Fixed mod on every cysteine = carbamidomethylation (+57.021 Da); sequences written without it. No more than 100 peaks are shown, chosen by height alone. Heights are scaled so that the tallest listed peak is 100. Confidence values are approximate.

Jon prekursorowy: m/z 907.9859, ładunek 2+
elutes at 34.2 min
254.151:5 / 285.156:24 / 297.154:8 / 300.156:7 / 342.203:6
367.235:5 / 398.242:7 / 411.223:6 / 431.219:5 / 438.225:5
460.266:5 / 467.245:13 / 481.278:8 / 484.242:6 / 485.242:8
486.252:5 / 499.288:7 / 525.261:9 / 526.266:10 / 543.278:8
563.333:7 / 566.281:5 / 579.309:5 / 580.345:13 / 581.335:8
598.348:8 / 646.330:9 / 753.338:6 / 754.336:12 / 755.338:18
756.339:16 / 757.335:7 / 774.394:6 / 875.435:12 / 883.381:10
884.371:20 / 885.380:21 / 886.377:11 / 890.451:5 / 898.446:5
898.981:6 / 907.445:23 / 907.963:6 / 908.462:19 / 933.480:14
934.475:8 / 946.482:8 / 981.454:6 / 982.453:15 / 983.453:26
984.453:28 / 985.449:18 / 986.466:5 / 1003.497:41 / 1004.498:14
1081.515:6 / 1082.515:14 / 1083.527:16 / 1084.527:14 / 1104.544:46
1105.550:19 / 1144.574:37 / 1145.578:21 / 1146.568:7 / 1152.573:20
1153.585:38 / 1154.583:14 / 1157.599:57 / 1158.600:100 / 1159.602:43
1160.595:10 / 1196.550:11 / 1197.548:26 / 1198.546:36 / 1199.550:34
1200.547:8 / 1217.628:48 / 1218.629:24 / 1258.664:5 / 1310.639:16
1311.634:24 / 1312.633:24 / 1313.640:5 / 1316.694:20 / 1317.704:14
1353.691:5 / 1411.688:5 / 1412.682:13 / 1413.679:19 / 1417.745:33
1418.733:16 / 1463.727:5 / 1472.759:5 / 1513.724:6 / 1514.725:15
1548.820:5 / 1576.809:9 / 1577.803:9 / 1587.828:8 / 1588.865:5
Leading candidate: NLGLTVLTGATQGEWVR 90%
Mods: none; Formula: C80H131N23O25; Theoretical neutral mass: 1813.9686 Da; Cleavages seen: 11 of 16; From protein: Ribosomal protein L11 methyltransferase (prmA, Q1DD74); Location: 267-283; Precursor neutral mass: 1813.957 Da; Residues whose order the peaks leave open: N1-G3, G13-E14, W15-R17
Assignments:
mz,ion
285.156,b3+
398.242,b4+
460.266,y3+
481.278,b5-H2O+
499.288,b5+
580.345,b6-H2O+
581.335,b6-NH3+
598.348,b6+
646.330,y5+
774.394,y6+
875.435,y7+
898.981,precursor-H2O++
946.482,y8+
986.466,y9-NH3+
1003.497,y9+
1004.498,y9+ M+1
1104.544,y10+
1105.550,y10+ M+1
1217.628,y11+
1218.629,y11+ M+1
1316.694,y12+
1317.704,y12+ M+1
1417.745,y13+

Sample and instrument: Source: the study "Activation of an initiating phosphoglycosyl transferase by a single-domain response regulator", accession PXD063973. The sample is from Myxococcus xanthus DK 1622. Experimental condition: strain: DK1622 background; material: cells. Digested with trypsin. Instrument = Orbitrap Exploris 480; fragmentation = HCD.